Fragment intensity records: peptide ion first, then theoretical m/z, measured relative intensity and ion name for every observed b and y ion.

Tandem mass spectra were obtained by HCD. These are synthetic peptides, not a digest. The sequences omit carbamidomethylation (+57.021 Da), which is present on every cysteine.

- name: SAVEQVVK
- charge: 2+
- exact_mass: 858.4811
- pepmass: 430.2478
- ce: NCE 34
      M/Z         I annotation
  147.113        87        y1
  159.076        67        b2
  246.181        37        y2
  258.145        83        b3
  345.250        23        y3
  387.187         9        b4
  473.308        22        y4
  602.351       100        y5
  701.419        72        y6
  772.456         9        y7

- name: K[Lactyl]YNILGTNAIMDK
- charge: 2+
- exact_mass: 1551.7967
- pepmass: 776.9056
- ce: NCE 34
      M/Z         I annotation
  147.113        40        y1
  262.140        31        y2
  364.187        66        b2
  393.180        45        y3
  478.230       100        b3
  506.264        11        y4
  577.301        15        y5
  591.314        22        b4
  691.344         9        y6
  849.413        54        y8
  962.498        41        y9
 1075.582         9       y10
 1189.625        15       y11

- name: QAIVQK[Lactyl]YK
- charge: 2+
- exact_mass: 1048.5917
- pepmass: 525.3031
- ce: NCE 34
      M/Z         I annotation
  147.113        30        y1
  200.103        23        b2
  310.176        31        y2
  313.187        19        b3
  319.679         1     y4^2+
  369.213         6     y5^2+
  412.255         2        b4
  510.292        66        y3
  638.351        61        y4
  737.419       100        y5
  850.503        58        y6
  903.493         2        b7
  921.540        18        y7

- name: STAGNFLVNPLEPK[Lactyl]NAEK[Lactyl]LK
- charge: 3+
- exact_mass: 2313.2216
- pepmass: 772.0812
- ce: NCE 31
      M/Z         I annotation
  147.113        86        y1
  189.087        18        b2
  260.124         2        b3
  260.197         5        y2
  460.313        13        y3
  487.779         1     y7^2+
  536.306        91     y8^2+
  589.356         4        y4
  600.827         7     y9^2+
  657.369         1    y10^2+
  660.393        12        y5
  691.341        12        b7
  705.896        16    y11^2+
  762.917        11    y12^2+
  774.436        21        y6
  790.409        10        b8
  863.444         4    b16^2+
  904.452        16        b9
  974.552         2        y7
  999.549         6    y16^2+
 1001.505         1       b10
 1071.604       100        y8
 1084.565         4    b19^2+
 1200.647        28        y9
 1243.632         1       b12
 1410.784        10       y11

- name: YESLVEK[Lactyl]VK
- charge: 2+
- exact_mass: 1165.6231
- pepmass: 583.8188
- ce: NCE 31
      M/Z         I annotation
  147.113        36        y1
  246.181        12        y2
  293.113        62        b2
  380.145        12        b3
  446.297        20        y3
  493.229         3        b4
  575.340        41        y4
  674.408        41        y5
  721.340         2        b6
  874.524       100        y7
 1003.567        13        y8
 1020.525         5        b8

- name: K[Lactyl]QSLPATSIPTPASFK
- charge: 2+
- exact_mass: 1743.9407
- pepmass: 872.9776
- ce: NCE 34
      M/Z         I annotation
  147.113         8        y1
  294.181         6        y2
  329.182        74        b2
  381.213         8        y3
  416.214        66        b3
  452.250        13        y4
  529.298         8        b4
  549.303        52        y5
  560.306         1    y11^2+
  608.832         1    y12^2+
  650.351         7        y6
  747.404       100        y7
  860.488         7        y8
  947.520        11        y9
 1048.567        11       y10
 1119.604         6       y11
 1216.657        98       y12
 1329.741         5       y13
 1416.773        16       y14

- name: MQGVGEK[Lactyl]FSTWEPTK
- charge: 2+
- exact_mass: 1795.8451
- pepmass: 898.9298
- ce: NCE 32
      M/Z         I annotation
  147.113        58        y1
  248.160        10        y2
  260.106        68        b2
  317.128        86        b3
  345.213       100        y3
  416.196        15        b4
  474.256        10        y4
  602.260         3        b6
  660.335        53        y5
  662.306         4    b11^2+
  691.335         1    y11^2+
  761.383         7        y6
  833.410        33    y14^2+
  848.415        24        y7
  949.445        16        b8
  995.483        39        y8
 1137.525         2       b10
 1195.599        35        y9
 1324.642         9       y10
 1381.663        32       y11
 1537.753        30       y13

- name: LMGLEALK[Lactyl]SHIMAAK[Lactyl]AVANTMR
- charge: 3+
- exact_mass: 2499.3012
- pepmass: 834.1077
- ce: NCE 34
      M/Z         I annotation
  175.119        24        y1
  245.132        37        b2
  302.153        67        b3
  306.159         3        y2
  407.207         6        y3
  415.237         4        b4
  521.250        17        y4
  544.280         2        b5
  576.808         2    b10^2+
  592.287        40        y5
  615.317         3        b6
  691.356        43        y6
  728.401         2        b7
  743.387        11    y13^2+
  762.393        58        y7
  786.903         9    y14^2+
  886.961        14    y15^2+
  943.503        15    y16^2+
  962.509        37        y8
  979.022        23    y17^2+
  990.536         2    b18^2+
 1033.546        44        y9
 1043.543        25    y18^2+
 1100.085         5    y19^2+
 1104.583        52       y10
 1128.596        44    y20^2+
 1152.608        11       b10
 1194.116         9    y21^2+
 1235.624       100       y11
 1265.692         5       b11
 1348.708        45       y12
 1396.733         3       b12
 1467.770         4       b13
 1485.766        25       y13
 1538.807         4       b14
 1572.798        34       y14
 1772.915         8       y15

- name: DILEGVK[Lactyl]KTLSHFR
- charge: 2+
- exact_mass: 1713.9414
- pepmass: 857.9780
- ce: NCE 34
      M/Z         I annotation
  175.119        11        y1
  229.118        13        b2
  471.245        10        b4
  528.266        99        b5
  627.335        41        b6
  827.451        15        b7
  888.505       100        y7
 1088.621        87        y8
 1187.690        39        y9

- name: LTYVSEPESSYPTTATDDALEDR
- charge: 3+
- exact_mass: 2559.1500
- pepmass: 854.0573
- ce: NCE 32
      M/Z         I annotation
  175.119       100        y1
  215.139        48        b2
  290.146        29        y2
  378.202        18        b3
  419.188        22        y3
  477.271        23        b4
  503.228         5     y9^2+
  532.273         5        y4
  564.303        15        b5
  603.310        37        y5
  652.802        22    y12^2+
  693.345        10        b6
  718.337         7        y6
  790.398         7        b7
  833.364        26        y7
  919.441        11        b8
  934.411        78        y8
  934.413        78    y17^2+
 1005.448        65        y9
 1042.451         7    y19^2+
 1106.496        43       y10
 1304.596        59       y12
 1867.819         4       y17

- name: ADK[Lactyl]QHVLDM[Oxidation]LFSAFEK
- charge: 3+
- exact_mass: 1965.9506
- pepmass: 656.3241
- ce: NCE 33
      M/Z         I annotation
  147.113        22        y1
  187.071        13        b2
  276.155        21        y2
  326.656        13     b5^2+
  364.684         3     y6^2+
  376.190         4     b6^2+
  387.187        16        b3
  423.224        29        y3
  490.246        30     b8^2+
  494.261        24        y4
  515.246         4        b4
  563.763        16     b9^2+
  581.293        75        y5
  652.305        27        b5
  726.863         6    y12^2+
  728.361       100        y6
  737.356        23    b12^2+
  751.373        33        b6
  841.445        34        y7
  864.457        16        b7
  890.951         5    y14^2+
  948.464         5    y15^2+
  979.484        44        b8
  988.481         7        y8
 1103.508        11        y9
 1126.520        27        b9
 1216.592         9       y10
 1239.604        10       b10
 1315.660         4       y11

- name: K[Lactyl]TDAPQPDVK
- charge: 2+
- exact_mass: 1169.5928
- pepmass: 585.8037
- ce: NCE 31
      M/Z         I annotation
  147.113        41        y1
  246.181        65        y2
  293.148         2     b5^2+
  302.171        37        b2
  361.208         3        y3
  405.703         1     b7^2+
  417.198        42        b3
  458.261       100        y4
  488.235        35        b4
  683.372        83        y6
  713.346         9        b6
  754.409        33        y7
  869.436        77        y8
  925.426         2        b8
  970.484        46        y9
 1024.495         3        b9

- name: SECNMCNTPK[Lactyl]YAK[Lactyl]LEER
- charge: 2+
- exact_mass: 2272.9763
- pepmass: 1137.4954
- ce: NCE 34
      M/Z         I annotation
  175.119        19        y1
  217.082         9        b2
  304.162        20        y2
  433.204        12        y3
  546.288        17        y4
  639.340         2     y9^2+
  746.404        17        y5
  817.441        26        y6
  980.505        22        y7
 1180.621         5        y8
 1277.674       100        y9
 1378.721        17       y10
 1492.764        19       y11